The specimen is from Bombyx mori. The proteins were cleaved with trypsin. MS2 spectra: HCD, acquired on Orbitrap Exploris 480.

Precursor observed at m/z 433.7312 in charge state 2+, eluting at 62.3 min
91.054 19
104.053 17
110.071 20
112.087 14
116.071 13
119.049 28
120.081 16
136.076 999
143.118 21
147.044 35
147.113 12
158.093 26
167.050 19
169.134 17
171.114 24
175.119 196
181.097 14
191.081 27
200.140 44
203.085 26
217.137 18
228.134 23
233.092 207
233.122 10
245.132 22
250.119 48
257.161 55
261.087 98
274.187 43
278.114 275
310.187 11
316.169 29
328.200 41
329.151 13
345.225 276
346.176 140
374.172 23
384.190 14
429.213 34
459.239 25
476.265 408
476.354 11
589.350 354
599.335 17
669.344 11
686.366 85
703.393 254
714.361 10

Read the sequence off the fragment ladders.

The uncharged mass of the precursor at m/z 433.7312 (2+) is 865.448 Da.

y-ion series, C-terminus onward, starting at 19.018 (water plus a proton):
y1 175.119: +156.101 = R
y2 274.187: +99.068 = V
y3 345.225: +71.038 = A
y4 476.265: +131.040 = M
y5 589.350: +113.085 = L/I
y6 703.393: +114.043 = N
Whole peptide (MH+) minus the last y ion: 163.06 = Y

With a calculated mass of 865.448 Da, YNIMAVR is the matched peptide. The masses do not tell L from I, so that choice is not read from the ladders.

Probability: 99%
Peak annotations:
imm M 104.053
imm R-NH3 112.087
imm Y 136.076
int AV-CO 143.118
y1-NH3 158.093
int AV 171.114
y1 175.119
int NI-CO 200.140
int MA 203.085
int IM-CO 217.137
int NI 228.134
int IM 245.132
a2 250.119
y2-NH3 257.161
b2-NH3 261.087
y2 274.187
b2 278.114
int IMA 316.169
y3-NH3 328.200
y3 345.225
b3-NH3 374.172
y4-NH3 459.239
y4 476.265
y5 589.350
y6-NH3 686.366
y6 703.393